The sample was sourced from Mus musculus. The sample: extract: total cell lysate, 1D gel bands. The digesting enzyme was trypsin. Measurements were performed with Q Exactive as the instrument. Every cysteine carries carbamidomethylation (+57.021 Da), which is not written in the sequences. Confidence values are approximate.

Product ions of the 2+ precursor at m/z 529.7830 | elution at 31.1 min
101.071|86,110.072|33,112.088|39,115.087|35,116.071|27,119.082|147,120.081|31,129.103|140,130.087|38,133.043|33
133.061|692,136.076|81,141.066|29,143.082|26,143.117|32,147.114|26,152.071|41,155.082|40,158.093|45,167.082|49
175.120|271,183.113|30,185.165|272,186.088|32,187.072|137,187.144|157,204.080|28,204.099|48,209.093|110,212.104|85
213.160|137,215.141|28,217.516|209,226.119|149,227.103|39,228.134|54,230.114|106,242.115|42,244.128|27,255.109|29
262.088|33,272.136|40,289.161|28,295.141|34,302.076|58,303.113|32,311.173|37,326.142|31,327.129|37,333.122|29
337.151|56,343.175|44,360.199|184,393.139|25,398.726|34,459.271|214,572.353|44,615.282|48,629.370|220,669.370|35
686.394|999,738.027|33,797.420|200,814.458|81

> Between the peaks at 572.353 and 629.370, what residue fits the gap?
The residue mass of glycine (G) is 57.021, which matches the gap of 57.017.

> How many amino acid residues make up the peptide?
Peptide length = 10 residues.

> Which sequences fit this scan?
  (ac)-TTQGGLVANR (99%)

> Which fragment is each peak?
{"175.120": "y1", "289.161": "y2", "360.199": "y3", "459.271": "y4", "572.353": "y5", "629.370": "y6", "686.394": "y7", "814.458": "y8", "158.093": "y1-NH3", "272.136": "y2-NH3", "343.175": "y3-NH3", "669.370": "y7-NH3", "797.420": "y8-NH3", "227.103": "b2-H2O", "116.071": "a1", "228.134": "GGL internal", "101.071": "imm Q", "112.088": "imm R-NH3"}